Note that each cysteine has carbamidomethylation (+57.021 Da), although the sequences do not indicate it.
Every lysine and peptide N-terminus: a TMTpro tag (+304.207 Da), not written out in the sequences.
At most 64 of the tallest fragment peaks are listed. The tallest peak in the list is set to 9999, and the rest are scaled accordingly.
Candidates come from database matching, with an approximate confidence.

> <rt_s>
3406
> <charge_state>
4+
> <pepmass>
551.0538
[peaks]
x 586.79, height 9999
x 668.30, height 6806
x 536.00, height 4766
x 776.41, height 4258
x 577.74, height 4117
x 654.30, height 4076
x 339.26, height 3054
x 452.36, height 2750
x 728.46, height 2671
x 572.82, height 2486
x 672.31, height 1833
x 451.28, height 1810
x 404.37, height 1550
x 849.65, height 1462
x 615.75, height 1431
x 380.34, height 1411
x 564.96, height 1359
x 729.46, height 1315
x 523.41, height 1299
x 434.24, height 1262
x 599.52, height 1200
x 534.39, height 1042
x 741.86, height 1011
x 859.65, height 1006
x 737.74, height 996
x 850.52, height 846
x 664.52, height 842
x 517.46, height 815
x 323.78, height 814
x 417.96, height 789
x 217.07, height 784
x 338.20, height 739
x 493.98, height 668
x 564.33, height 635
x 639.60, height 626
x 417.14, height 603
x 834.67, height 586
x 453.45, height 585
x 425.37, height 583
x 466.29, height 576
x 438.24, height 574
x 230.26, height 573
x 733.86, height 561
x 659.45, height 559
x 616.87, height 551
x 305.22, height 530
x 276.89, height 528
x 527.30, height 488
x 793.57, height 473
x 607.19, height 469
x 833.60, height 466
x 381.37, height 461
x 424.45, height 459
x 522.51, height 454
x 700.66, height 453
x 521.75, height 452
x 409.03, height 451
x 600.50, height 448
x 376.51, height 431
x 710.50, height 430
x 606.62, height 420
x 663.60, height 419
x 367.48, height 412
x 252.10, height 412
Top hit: FFEMIENHPLSTK (high)
Modifications: only the fixed ones | Theoretical neutral mass: 2200.1848 Da | Precursor error: +0.6 ppm | Explained intensity: 25% | Cleavages seen: 9 of 12 | Stretches of unproven order: E6-N7, P9-L10, S11-T12
Fragment matches: 451.28 y1; 639.60 y3; 849.65 y5; 493.98 y6^2; 615.75 y8^2; 672.31 y9^2; 737.74 y10^2; 452.36 b1; 599.52 b2; 728.46 b3; 859.65 b4; 534.39 y2-H2O; 710.50 b3-H2O; 424.45 a1; 453.45 b1 iso1; 600.50 b2 iso1; 729.46 b3 iso1; 850.52 y5 iso1

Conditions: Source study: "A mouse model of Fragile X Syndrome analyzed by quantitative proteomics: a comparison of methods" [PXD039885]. The analysed material came from Mus musculus. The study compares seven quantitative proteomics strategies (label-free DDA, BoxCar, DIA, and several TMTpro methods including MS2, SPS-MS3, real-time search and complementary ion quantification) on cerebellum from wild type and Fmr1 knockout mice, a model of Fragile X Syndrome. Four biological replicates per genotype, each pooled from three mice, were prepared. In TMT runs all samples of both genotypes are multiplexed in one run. Digestion enzyme: trypsin. Fragmentation by HCD; spectra measured on Orbitrap Eclipse. Low-resolution MS/MS; allow 0.5 m/z on fragment masses.